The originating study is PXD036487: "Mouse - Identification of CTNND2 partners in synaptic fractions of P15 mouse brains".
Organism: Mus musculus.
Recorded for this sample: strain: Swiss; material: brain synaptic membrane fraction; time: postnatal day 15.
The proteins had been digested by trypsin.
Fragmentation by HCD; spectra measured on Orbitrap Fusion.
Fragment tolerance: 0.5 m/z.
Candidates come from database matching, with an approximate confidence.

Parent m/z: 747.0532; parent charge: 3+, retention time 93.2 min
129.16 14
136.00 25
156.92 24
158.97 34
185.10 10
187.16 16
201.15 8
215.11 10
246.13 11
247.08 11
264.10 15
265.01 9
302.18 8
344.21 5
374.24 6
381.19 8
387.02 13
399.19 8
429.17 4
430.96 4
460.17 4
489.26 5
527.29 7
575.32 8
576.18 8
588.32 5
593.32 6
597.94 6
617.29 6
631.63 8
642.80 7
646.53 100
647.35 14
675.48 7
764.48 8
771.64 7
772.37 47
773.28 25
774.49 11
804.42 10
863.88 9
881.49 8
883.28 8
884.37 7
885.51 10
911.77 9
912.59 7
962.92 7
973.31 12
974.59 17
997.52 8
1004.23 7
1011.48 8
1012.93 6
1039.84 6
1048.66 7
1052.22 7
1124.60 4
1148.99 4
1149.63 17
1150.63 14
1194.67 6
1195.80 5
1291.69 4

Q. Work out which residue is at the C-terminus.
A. Lysine, symbol K.

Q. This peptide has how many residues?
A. The peptide is 18 residues long.

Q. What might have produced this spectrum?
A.
  QYWDVELGVTYIPWDKVK, 99%

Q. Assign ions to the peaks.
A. 772.37 [y6] | 158.97 [imm. W] | 136.00 [imm. Y] | 773.28 [y6 iso1] | 1149.63 [y9] | 974.59 [y16++] | 264.10 [a2] | 1150.63 [y9 iso1] | 129.16 [y1-H2O] | 387.02 [y6++] | 973.31 [b8-H2O] | 246.13 [y2] | 885.51 [y7] | 804.42 [b6-NH3] | 881.49 [y15++] | 576.18 [b4-NH3] | 997.52 [b16++] | 1048.66 [y8] | 675.48 [y5] | 374.24 [y3] | 593.32 [b4] | 489.26 [y4] | 460.17 [b3-H2O]

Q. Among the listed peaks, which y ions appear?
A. y2, y3, y4, y5, y6, y7, y8, y9, y15 and y16.

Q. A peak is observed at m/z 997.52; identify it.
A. The peak at m/z 997.52 is assigned to b16++, which represents the first 16 residues (QYWDVELGVTYIPWDK), charge 2+.

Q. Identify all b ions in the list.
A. b4 and b16.

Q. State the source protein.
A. SR-related and CTD-associated factor 4 (Scaf4, Q7TSH6), residues 652 to 669.